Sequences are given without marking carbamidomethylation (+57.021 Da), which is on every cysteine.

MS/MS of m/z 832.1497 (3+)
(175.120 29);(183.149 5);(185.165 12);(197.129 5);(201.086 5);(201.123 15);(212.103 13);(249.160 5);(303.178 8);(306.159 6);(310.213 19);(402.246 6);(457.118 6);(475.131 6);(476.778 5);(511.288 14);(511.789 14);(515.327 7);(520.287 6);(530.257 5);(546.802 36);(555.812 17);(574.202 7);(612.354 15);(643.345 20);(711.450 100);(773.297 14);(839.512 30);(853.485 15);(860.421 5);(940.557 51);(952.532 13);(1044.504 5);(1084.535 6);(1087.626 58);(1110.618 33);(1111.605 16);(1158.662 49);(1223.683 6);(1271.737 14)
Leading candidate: AENSKLPIVSALLAFTQPVLVQR [almost certain, 99%]
Mods: none
Elemental formula: C114H192N30O32
Calculated monoisotopic mass: 2493.4319 Da
Mass error: -1.9 ppm
Explained intensity: 81%
Protein's organism: Dreissena polymorpha
Observed mass: 2493.427 Da
Order not fixed by the main ion series: A1-E2, N3-K5, P7-I8, P18-V19
Marked peaks:
175.120: y1 +R
303.178: y2 +Q
402.246: y3 +V
515.327: y4 +L
711.450: y6 +PV
839.512: y7 +Q
940.557: y8 +T
1087.626: y9 +F
1158.662: y10 +A
1271.737: y11 +L
201.086: b2 +AE
530.257: b5 +NSK
643.345: b6 +L
853.485: b8 +PI
476.778: b9²⁺ +V
520.287: b10²⁺ +S
1110.618: b11 +A
555.812: b11²⁺
1223.683: b12 +L
612.354: b12²⁺
511.288: b10-H2O²⁺
546.802: b11-H2O²⁺
197.129: int. PV
310.213: int. PIV
511.789: b10-H2O²⁺ 13C

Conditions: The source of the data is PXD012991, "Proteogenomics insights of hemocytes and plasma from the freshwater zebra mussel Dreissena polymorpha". The sample was obtained from Dreissena polymorpha. Proteogenomic study of zebra mussel hemolymph combining RNA-seq-derived protein databases with shotgun proteomics to discover immune proteins in hemocytes and plasma. Four hemolymph-derived protein samples were analysed. Proteins were cut into peptides with trypsin. Acquisition was done on Q Exactive.